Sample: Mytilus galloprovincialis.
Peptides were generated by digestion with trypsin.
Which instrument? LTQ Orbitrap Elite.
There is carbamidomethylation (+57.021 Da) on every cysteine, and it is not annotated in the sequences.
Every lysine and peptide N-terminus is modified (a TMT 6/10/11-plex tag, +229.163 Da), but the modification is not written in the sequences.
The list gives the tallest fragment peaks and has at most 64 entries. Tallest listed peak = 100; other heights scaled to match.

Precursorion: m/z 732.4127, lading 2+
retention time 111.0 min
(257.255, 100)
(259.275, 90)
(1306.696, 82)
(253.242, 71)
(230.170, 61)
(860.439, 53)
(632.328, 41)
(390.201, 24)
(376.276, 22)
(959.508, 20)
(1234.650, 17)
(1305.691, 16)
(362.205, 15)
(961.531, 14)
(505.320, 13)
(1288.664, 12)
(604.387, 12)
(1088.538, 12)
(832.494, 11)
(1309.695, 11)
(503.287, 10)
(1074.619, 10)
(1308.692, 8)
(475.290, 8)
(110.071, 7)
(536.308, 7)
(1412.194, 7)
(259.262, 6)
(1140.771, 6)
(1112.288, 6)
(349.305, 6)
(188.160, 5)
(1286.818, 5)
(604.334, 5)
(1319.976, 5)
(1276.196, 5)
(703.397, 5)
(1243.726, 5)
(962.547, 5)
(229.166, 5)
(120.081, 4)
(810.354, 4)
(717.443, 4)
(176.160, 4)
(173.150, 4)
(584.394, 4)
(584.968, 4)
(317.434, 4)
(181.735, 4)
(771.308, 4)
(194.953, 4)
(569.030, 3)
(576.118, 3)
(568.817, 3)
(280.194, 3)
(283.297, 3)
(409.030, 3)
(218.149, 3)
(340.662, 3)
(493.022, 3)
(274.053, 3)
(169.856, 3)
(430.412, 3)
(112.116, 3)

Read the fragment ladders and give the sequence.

The precursor ion at m/z 732.4127 carries charge 2+, so its neutral mass is 1462.811 Da.

y-ion ladder, read starting at the C-terminus, from H2O plus a proton (19.018):
y1 376.276: +357.258 = K(+229.16)
y2 505.320: +129.044 = E
y3 604.387: +99.067 = V
y5 832.494: +228.107 = tentatively D + L/I, or E + V, or M + P, order unknown
y6 961.531: +129.037 = E
y7 1074.619: +113.088 = L/I
Taking the last y ion from MH+ leaves 389.20 = C(+57.02) with the terminal +229.16

b fragments, read from the N-terminus, starting with one proton (1.007):
b1 390.201: +389.194 = C(+57.02) with the terminal +229.16
b2 503.287: +113.086 = L/I
b3 632.328: +129.041 = E
b5 860.439: +228.111 = tentatively D + L/I, or E + V, or M + P, order unknown
b6 959.508: +99.069 = V
b7 1088.538: +129.030 = E
Taking water and the last b ion from MH+ leaves 357.27 = K(+229.16)

From these steps alone: CLE[228.111]VEK. Leu and Ile weigh the same, so both are written L.

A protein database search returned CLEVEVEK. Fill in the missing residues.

228.111 Da is VE, whose residues add up to 228.111.
The whole peptide comes to 1462.811 Da, against 1462.811 measured.

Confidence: confident, 99%
Peaks accounted for: 230.170 (tag ion), 362.205 (a1), 376.276 (y1), 390.201 (b1), 475.290 (a2), 503.287 (b2), 505.320 (y2), 604.334 (a3), 604.387 (y3), 632.328 (b3), 832.494 (y5), 860.439 (b5), 959.508 (b6), 961.531 (y6), 1074.619 (y7), 1088.538 (b7)